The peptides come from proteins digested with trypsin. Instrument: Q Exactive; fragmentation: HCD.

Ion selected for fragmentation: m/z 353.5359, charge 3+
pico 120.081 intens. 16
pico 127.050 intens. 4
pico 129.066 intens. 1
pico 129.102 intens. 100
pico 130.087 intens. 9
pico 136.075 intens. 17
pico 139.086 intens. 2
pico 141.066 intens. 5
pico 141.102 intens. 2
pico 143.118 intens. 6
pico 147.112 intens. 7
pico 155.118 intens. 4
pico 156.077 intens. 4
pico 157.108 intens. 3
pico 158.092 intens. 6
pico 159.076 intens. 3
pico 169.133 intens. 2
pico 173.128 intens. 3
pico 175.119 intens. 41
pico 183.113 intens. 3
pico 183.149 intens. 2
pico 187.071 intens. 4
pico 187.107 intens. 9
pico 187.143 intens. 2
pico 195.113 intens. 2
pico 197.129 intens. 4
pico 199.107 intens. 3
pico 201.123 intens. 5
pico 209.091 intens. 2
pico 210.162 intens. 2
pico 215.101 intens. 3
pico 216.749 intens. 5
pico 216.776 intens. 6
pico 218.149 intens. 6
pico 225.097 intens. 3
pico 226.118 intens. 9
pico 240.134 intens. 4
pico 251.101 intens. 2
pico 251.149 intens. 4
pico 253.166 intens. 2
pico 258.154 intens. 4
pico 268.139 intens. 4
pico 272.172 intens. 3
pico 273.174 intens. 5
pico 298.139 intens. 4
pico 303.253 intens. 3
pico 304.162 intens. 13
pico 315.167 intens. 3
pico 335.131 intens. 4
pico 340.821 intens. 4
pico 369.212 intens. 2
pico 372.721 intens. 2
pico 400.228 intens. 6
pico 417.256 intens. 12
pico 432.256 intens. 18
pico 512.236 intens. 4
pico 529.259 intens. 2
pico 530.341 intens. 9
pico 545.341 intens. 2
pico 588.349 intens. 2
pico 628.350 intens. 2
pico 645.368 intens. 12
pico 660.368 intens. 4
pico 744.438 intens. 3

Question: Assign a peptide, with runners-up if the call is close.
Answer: KADVDLNKR, very strong, 99%

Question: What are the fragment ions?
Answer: y1-H2O 157.108 | y1-NH3 158.092 | y1 175.119 | b2-NH3 183.113 | b4-NH3++ 199.107 | b3-NH3 298.139 | b3 315.167 | y6++ 372.721 | y3-NH3 400.228 | y3 417.256 | b5-NH3 512.236 | b5 529.259 | y4 530.341 | y5 645.368 | y6 744.438